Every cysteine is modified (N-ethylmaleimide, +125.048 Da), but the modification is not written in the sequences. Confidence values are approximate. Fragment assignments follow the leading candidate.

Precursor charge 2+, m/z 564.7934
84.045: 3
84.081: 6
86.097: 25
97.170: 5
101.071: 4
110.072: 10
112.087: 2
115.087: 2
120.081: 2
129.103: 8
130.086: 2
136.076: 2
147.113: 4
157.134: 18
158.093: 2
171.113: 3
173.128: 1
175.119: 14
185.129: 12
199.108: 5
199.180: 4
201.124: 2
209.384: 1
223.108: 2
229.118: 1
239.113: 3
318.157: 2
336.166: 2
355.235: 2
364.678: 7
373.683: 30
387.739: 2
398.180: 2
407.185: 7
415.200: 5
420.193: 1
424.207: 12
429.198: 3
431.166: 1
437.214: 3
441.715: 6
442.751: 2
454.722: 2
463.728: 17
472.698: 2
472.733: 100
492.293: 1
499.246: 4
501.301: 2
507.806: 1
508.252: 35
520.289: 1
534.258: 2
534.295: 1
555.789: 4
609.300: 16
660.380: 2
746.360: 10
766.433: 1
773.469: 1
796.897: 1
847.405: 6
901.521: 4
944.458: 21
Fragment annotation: y1 = 175.119; y3 = 437.214; y4 = 508.252; y5 = 609.300; y6 = 746.360; y6 2+ = 373.683; y7 = 847.405; y7 2+ = 424.207; y8 = 944.458; y8 2+ = 472.733; b2 = 185.129; b5 = 520.289; y1-NH3 = 158.093; y6-H2O 2+ = 364.678; y7-H2O 2+ = 415.200; y8-H2O 2+ = 463.728; y9-H2O 2+ = 499.246; a2 = 157.134; a5 = 492.293; p-H2O 2+ = 555.789; int PT-CO = 171.113; int PT = 199.108; int TH = 239.113; int PTH-H2O = 318.157; int PTH = 336.166; imm. L/I = 86.097; imm. H = 110.072; imm. R-NH3 = 112.087; imm. F = 120.081
Top candidate: IAPTHTAFDR [99%]
Molecular formula: C50H77N15O15; Monoisotopic mass: 1127.5724 Da; Precursor error: -0.1 ppm; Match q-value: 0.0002; Precursor neutral mass: 1127.572 Da; Order taken from the database: I1-A2, F8-D9

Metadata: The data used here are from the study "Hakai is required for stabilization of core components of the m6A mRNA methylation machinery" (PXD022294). Taxonomy: Drosophila melanogaster. Sample conditions: strain: S2R+; material: cells; genotype: control knockdown (lacZ dsRNA). Digestion enzyme: trypsin. The spectra come from Q Exactive Plus, and fragmentation was by HCD.